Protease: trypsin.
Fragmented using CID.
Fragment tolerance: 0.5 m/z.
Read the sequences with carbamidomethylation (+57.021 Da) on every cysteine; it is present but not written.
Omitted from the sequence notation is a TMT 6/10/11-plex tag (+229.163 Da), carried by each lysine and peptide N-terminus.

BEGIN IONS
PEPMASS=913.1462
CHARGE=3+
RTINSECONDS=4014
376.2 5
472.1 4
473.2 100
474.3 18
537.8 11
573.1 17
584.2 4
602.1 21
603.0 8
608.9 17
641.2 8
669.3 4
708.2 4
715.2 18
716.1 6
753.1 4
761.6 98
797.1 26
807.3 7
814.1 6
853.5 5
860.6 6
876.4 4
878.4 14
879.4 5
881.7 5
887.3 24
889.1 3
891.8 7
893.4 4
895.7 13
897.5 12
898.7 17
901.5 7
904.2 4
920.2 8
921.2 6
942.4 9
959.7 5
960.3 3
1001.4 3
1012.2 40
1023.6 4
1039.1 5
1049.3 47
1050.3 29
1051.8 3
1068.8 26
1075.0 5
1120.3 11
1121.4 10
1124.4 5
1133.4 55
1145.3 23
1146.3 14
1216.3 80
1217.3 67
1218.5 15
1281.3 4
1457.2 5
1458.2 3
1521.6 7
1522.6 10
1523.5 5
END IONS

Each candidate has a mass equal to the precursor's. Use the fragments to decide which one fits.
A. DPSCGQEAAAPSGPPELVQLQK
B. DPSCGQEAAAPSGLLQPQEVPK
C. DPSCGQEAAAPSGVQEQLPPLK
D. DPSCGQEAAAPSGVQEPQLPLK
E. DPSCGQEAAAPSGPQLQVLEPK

Result: E, DPSCGQEAAAPSGPQLQVLEPK. Match counts for b and y ions: 10 for A, 12 for B, 10 for C, 10 for D and 16 for E.

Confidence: 99%
Interpreted peaks:
- 376.2: y1
- 473.2: y2
- 474.3: y2 isotope
- 537.8: b8 2+
- 573.1: b9 2+
- 584.2: y3-H2O
- 602.1: y3
- 603.0: y3 isotope
- 641.2: y9 2+
- 669.3: y10 2+
- 715.2: y4
- 716.1: y4 isotope
- 761.6: y12 2+
- 797.1: y13 2+
- 814.1: y5
- 898.7: b16 2+
- 942.4: y6
- 1012.2: b18 2+
- 1068.8: b19 2+
- 1133.4: b20 2+
- 1145.3: b9
- 1146.3: b9 isotope
- 1216.3: b10
- 1217.3: b10 isotope
- 1521.6: y12